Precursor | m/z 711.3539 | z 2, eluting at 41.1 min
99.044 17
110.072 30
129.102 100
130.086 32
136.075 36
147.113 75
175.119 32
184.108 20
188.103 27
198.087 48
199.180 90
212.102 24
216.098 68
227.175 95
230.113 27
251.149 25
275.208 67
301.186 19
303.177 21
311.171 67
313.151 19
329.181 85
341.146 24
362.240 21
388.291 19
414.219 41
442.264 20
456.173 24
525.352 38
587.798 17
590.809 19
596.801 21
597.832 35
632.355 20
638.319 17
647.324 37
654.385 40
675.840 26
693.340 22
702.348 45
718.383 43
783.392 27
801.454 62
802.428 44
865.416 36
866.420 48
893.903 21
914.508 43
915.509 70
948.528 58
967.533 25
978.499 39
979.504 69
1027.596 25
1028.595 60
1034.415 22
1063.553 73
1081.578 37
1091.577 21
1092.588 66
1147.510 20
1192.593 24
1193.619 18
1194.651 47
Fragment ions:
y_1 +K 147.113
y_2 +K 275.208
y_3 +I 388.291
y_4 +H 525.352
y_5 +E 654.385
y_6 +F 801.454
y_7 +F 948.528
y_8 +D 1063.553
y_9 +E 1192.593
y_9²⁺ 596.801
y_10²⁺ +T 647.324
y_11²⁺ +G 675.840
b_3 +AGT 230.113
b_9 1034.415
b_10 +I 1147.510
y_1-H2O 129.102
y_1-NH3 130.086
y_9-H2O²⁺ 587.798
y_10-H2O²⁺ 638.319
b_3-H2O 212.102
b_4-H2O 341.146
b_5-H2O 456.173
precursor-H2O²⁺ 702.348
immonium H 110.072
Assignment: AGTEDFFEHIKK, probability 0.99
Mods: none
Calculated monoisotopic mass: 1420.6987 Da
Precursor mass error: -3.8 ppm
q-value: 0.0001
Observed mass: 1420.693 Da
Order not shown by the fragments: none

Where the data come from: The sample analysed here came from Maribacter sp. MAR_2009_72. Proteolysis was carried out with trypsin. Fragmentation was carried out by HCD, with Q Exactive HF as the instrument.